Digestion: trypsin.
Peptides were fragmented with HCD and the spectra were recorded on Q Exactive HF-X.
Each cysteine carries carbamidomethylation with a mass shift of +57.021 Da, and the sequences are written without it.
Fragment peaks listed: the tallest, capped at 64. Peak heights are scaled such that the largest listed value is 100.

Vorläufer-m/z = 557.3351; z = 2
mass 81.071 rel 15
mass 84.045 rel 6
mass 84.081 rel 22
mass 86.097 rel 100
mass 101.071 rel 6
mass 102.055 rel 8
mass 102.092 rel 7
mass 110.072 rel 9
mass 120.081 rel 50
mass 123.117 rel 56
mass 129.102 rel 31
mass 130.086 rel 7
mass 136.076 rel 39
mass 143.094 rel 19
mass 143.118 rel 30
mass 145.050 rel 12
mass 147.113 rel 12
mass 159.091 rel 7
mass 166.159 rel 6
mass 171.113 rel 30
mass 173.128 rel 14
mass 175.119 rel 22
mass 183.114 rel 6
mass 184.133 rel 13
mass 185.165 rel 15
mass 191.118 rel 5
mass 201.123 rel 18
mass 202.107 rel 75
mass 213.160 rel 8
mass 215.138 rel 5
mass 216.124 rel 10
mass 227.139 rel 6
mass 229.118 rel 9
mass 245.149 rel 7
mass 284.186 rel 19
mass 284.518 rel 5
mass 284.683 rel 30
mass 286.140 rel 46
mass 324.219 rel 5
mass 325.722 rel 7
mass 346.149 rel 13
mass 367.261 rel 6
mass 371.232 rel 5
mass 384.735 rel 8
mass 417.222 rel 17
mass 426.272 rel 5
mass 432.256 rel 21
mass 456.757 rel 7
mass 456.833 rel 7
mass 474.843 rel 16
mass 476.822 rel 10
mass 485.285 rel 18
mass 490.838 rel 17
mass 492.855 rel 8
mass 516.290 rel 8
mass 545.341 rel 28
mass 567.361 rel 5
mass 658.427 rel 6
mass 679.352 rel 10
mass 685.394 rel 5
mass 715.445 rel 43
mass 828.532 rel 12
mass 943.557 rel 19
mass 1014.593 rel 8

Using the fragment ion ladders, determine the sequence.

Neutral precursor mass: 1112.656 Da, from m/z 557.3351 at charge 2+.

Series: y; read from: C-terminus; start: water plus a proton (19.018):
y1 175.119: +156.101 = R
y? 432.256: +257.137 = a gap that could be E + K, or R + T
y? 545.341: +113.085 = L/I
y? 658.427: +113.086 = L/I
y? 715.445: +57.018 = G
y? 828.532: +113.087 = L/I
y? 943.557: +115.025 = D
y? 1014.593: +71.036 = A
Subtracting the last y ion from MH+: 99.07 = V

For the b series, read from the N-terminus and start from a proton (1.007):
b2 171.113: +170.106 = a gap that could be A + V, or G + L/I
b3 286.140: +115.027 = D

What the steps support is VADLGLL[257.137]R; they leave the rest open. Read L as L or I.

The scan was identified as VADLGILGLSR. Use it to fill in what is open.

257.137 = GLS (calculated 257.138)
Whole peptide: calculated 1112.655 Da, measured 1112.656.

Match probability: 0.99
Matched peaks: 175.119: y1 +R, 432.256: y4 +GLS, 545.341: y5 +L, 658.427: y6 +I, 715.445: y7 +G, 828.532: y8 +L, 943.557: y9 +D, 1014.593: y10 +A, 171.113: b2 +VA, 286.140: b3 +D, 143.118: a2, 371.232: LGLS internal, 86.097: L/I immonium